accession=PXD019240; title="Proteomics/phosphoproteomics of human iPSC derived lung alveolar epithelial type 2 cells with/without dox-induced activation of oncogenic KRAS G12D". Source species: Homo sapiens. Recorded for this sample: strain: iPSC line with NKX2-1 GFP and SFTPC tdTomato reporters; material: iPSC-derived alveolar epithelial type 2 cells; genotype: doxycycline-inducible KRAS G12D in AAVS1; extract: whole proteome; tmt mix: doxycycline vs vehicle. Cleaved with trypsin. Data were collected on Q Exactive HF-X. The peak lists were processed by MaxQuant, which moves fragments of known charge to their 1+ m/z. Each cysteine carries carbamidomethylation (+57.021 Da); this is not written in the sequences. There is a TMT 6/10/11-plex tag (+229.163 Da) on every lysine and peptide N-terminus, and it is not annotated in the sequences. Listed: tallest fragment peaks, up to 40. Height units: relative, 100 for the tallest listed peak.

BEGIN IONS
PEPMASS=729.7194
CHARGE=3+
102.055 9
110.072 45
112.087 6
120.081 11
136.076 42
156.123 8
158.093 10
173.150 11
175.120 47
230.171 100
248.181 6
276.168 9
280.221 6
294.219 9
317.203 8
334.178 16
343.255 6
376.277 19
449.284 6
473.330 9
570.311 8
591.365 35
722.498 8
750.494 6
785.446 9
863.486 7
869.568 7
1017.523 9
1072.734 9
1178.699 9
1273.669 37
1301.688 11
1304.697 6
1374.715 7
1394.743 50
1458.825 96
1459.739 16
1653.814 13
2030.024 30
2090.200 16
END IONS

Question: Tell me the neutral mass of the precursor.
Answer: The m/z less the proton mass (1.00728), all multiplied by 3, is 2186.136 Da.

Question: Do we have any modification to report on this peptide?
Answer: No, none to report.

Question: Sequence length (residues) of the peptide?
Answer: Length: 14 residues.

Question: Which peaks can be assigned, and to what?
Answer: 175.120 y1 +R; 591.365 y5; 785.446 y7 +GH; 294.219 b1 2+ +K; 750.494 b2 +Y; 449.284 b3 2+ +F; 1273.669 b6 +TCD; 1459.739 b8 +EG; 1653.814 b10 +HG; 158.093 y1-NH3; 722.498 a2; 869.568 a3; 102.055 imm. E; 110.072 imm. H; 112.087 imm. R-NH3; 120.081 imm. F; 136.076 imm. Y; 230.171 whole tag

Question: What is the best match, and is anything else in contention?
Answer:
  KYFTCDEGHGIFVR, probability 0.99

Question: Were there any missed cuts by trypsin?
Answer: n = 1; after K1.

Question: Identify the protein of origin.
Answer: Dynactin subunit 1 (DCTN1, Q14203), residues 77 to 90.

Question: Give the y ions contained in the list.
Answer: y1, y5 and y7.

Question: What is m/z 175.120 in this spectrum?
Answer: m/z 175.120 is assigned as y1, that is, the last residue (R), charge 1+.